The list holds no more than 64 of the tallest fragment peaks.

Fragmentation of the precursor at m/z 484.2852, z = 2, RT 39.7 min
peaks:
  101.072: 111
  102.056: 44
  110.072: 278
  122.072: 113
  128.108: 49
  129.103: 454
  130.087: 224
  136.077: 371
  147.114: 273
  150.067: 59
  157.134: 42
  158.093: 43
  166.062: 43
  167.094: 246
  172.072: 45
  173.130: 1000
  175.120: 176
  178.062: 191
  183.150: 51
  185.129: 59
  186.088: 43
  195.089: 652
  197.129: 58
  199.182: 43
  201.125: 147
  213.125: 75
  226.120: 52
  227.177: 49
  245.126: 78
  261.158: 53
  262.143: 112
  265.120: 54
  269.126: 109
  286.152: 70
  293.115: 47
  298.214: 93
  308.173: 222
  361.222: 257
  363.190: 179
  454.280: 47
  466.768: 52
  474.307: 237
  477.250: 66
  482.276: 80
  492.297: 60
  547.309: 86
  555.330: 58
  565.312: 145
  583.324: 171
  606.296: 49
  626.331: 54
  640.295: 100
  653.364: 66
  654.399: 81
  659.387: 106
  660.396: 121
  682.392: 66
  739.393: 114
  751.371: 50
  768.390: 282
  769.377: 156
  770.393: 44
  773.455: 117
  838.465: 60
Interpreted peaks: 147.114 is y1 +K, 262.143 is y2 +D, 363.190 is y3 +T, 547.309 is y5 +AI, 660.396 is y6 +I, 195.089 is b2 +GH, 308.173 is b3 +L, 492.297 is b5 +IA, 129.103 is y1-H2O, 130.087 is y1-NH3, 167.094 is a2, 298.214 is int(LIA), 110.072 is immonium H
Best candidate: GHLIAITDK (99%)
Modifications: none
Molecular formula: C43H74N12O13
Monoisotopic mass: 966.5498 Da
Bonds covered: 7 of 8
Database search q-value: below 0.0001
Precursor neutral mass: 966.556 Da

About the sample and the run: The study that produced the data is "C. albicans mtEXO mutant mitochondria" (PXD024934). Sample organism: Candida albicans. The enzyme used for digestion was trypsin. The mass spectrometer used was LTQ Orbitrap Elite, with HCD as the fragmentation method.